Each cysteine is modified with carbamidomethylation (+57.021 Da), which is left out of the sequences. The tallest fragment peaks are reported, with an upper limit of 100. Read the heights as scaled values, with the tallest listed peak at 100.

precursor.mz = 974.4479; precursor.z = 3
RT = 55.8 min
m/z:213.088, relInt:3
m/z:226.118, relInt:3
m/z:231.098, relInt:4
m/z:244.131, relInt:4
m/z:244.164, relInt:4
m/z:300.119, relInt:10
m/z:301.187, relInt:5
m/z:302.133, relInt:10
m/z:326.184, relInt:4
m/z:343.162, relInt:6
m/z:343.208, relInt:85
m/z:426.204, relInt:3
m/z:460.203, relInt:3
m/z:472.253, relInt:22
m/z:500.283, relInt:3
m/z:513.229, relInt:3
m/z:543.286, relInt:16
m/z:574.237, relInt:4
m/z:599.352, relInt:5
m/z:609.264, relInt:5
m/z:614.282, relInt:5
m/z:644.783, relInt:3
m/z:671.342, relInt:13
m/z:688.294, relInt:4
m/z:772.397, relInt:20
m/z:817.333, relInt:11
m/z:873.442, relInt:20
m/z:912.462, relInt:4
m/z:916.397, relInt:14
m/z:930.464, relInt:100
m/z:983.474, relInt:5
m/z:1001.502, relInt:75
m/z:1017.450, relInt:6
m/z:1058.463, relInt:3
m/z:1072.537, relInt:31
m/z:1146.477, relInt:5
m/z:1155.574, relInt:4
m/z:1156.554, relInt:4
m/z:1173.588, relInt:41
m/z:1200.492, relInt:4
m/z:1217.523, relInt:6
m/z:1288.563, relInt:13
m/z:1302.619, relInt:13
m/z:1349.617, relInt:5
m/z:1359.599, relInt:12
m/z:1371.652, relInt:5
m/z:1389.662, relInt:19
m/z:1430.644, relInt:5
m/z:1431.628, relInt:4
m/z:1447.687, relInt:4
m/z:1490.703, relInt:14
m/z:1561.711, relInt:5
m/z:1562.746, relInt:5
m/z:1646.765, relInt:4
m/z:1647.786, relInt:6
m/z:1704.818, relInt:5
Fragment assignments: 343.208 y3, 472.253 y4, 543.286 y5, 671.342 y6, 772.397 y7, 873.442 y8, 930.464 y9, 1001.502 y10, 1072.537 y11, 1173.588 y12, 1302.619 y13, 1389.662 y14, 1490.703 y15, 574.237 b5, 688.294 b6, 817.333 b7, 916.397 b8, 1017.450 b9, 1146.477 b10, 1217.523 b11, 609.264 b11^2, 1288.563 b12, 644.783 b12^2, 1359.599 b13, 1430.644 b14, 326.184 y3-NH3, 912.462 y9-H2O, 983.474 y10-H2O, 1155.574 y12-H2O, 1156.554 y12-NH3, 1371.652 y14-H2O, 1200.492 b11-NH3, 213.088 internal-TE-H2O, 226.118 internal-AAT-H2O, 231.098 internal-TE, 244.131 internal-AAT, 302.133 internal-TEA, 343.162 internal-NEV
Proposed sequence: SDNKENEVTEAAAATSETAAGTTQAEPAR selected as M+1
Match confidence: high
Modified residues: none | Elemental formula: C116H190N36O52 | Theoretical neutral mass: 2919.3330 Da | Share of listed intensity explained: 88% | Bonds covered: 22 of 28 | Precursor neutral mass: 2920.322 Da (M+1 peak)

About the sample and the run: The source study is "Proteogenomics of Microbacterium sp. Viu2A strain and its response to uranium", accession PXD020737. Sample from Microbacterium sp. Recorded for this sample: strain: Viu2A. Protease: trypsin. MS/MS acquired on Q Exactive HF.